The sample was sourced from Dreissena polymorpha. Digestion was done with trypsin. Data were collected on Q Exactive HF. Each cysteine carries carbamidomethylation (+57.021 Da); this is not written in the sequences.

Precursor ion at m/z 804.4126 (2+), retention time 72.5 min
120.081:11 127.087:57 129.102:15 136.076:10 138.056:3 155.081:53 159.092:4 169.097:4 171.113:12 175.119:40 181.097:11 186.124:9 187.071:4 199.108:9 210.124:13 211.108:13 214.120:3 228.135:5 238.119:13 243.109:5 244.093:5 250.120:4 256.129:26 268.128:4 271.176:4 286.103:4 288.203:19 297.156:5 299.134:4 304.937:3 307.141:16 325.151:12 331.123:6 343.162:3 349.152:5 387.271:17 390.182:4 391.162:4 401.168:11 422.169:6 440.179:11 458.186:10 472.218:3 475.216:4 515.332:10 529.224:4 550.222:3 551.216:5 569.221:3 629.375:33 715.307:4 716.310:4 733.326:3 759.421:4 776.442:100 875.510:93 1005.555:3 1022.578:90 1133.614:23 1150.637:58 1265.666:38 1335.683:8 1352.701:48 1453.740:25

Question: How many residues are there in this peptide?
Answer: 14 residues long.

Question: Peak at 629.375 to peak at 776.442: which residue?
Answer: The gap equals 147.067 and corresponds to phenylalanine (F), which has a residue mass of 147.068.

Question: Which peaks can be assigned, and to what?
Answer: 175.12 (y1 +R); 288.20 (y2 +I); 387.27 (y3 +V); 515.33 (y4 +Q); 629.38 (y5 +N); 776.44 (y6 +F); 875.51 (y7 +V); 1022.58 (y8 +F); 1150.64 (y9 +Q); 1265.67 (y10 +D); 1352.70 (y11 +S); 1453.74 (y12 +T); 155.08 (b2 +GP); 256.13 (b3 +T); 343.16 (b4 +S); 458.19 (b5 +D); 271.18 (y2-NH3); 759.42 (y6-NH3); 1005.56 (y8-NH3); 1133.61 (y9-NH3); 1335.68 (y11-NH3); 238.12 (b3-H2O); 325.15 (b4-H2O); 440.18 (b5-H2O); 569.22 (b6-NH3); 715.31 (b7-H2O); 127.09 (a2); 228.14 (a3); 171.11 (int(PT-CO)); 181.10 (int(PT-H2O)); 199.11 (int(PT)); 243.11 (int(NQ)); 244.09 (int(DQ)); 331.12 (int(SDQ)); 391.16 (int(DQF)); 401.17 (int(PTSD)); 529.22 (int(PTSDQ)); 120.08 (imm F)

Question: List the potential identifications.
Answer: GPTSDQFVFNQVIR (high, 99%)

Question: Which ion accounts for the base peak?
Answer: m/z 776.442 is y6: the last 6 residues (FNQVIR), charge 1+.

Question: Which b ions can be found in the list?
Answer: b2, b3, b4 and b5.